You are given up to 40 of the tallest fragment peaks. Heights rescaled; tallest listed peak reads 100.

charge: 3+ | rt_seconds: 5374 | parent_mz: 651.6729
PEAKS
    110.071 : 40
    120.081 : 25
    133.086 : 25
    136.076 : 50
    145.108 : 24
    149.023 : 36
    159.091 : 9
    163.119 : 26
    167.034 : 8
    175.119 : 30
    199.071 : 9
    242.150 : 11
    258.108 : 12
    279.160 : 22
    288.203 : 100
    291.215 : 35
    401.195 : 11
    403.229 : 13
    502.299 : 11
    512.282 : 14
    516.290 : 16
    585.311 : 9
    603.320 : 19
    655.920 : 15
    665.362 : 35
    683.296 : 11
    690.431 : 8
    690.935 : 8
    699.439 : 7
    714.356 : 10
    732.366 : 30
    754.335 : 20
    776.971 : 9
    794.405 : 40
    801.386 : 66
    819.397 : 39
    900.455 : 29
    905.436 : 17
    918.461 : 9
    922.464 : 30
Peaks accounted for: y1 at 175.119, y2 at 288.203, y3 at 403.229, y4 at 502.299, y5 at 665.362, y6 at 794.405, y7 at 922.464, b4 at 516.290, b5 at 603.320, b6 at 732.366, b7 at 819.397, b8 at 918.461, y7-NH3 at 905.436, b5-H2O at 585.311, b6-H2O at 714.356, b7-H2O at 801.386, b8-H2O at 900.455, int IQ at 242.150, int QE at 258.108, immonium Y at 136.076, cleaved tag at 145.108
Possible identities:
  [iTRAQ4plex]-VQSGSESVIQEYVDLR, probability 99%
Chemical formula: C81[13C]3H137N22[15N]O30
Error: -0.2 ppm
Bonds covered: 12 of 15
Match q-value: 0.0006
Protein: Plectin (PLEC, Q15149)
Neutral mass: 1951.997 Da

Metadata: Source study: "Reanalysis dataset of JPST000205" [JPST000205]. Sample origin: Homo sapiens. Conditions of this sample: strain: HCT116; material: cells; health: colorectal cancer; itraq mix: metastatic clone (116, 117) vs non-metastatic parent clone (114, 115). The proteins were cleaved with trypsin. The measurements were made on LTQ Orbitrap Velos.